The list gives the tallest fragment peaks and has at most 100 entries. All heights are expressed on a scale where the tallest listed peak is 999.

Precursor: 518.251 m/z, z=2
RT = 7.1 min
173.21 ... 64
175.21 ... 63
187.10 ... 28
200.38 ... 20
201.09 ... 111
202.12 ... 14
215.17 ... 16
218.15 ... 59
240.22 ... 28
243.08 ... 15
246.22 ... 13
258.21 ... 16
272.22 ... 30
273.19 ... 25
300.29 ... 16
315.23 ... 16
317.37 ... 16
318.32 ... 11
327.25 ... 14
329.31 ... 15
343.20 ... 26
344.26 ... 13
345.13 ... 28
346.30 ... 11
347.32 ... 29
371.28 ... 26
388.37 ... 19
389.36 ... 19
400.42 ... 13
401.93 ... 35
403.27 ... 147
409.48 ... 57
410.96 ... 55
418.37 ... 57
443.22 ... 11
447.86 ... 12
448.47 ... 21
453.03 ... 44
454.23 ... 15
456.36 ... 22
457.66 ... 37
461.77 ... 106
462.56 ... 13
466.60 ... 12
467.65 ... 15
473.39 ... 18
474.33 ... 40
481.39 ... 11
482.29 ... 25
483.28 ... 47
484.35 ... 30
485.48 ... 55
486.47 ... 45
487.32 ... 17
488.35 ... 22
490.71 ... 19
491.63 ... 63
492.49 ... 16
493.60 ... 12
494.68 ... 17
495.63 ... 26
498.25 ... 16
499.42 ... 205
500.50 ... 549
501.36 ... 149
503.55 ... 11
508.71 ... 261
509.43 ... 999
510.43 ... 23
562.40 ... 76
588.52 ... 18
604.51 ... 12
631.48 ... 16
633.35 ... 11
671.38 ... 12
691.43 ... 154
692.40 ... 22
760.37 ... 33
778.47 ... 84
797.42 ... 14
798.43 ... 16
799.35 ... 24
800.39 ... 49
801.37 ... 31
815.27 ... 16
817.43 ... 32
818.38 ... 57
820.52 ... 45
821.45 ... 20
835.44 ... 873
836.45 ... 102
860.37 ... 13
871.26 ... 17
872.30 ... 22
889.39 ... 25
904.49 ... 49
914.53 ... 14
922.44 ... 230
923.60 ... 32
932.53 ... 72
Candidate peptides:
- LSGSENTEAK	0.99
Modifications: none; Molecular formula: C41H70N12O19; Calculated mass: 1034.4880 Da; Order not shown by the fragments: none
Explained peaks: parent-H2O++ (509.43), y8 (835.44), y9 (922.44), y6 (691.43), b2 (201.09), y9++ (461.77), y8 isotope (836.45), y7 (778.47), y5 (562.40), a2 (173.21), y2 (218.15), b8-H2O (800.39), y9-H2O (904.49), b5 (474.33), y7-H2O (760.37), y9 isotope (923.60), y8-H2O (817.43), y3 (347.32), b4 (345.13), b3-H2O (240.22), b9 (889.39), b5-H2O (456.36), y6 isotope (692.40), y4 (448.47)

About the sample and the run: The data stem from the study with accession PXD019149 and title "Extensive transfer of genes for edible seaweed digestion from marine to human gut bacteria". The sample is from Bacteroides thetaiotaomicron. Recorded for this sample: strain: 3731. The protease used was trypsin. For these measurements the instrument was LTQ Orbitrap Classic and fragmentation was done by CID. Fragment m/z values are accurate only to about 0.5.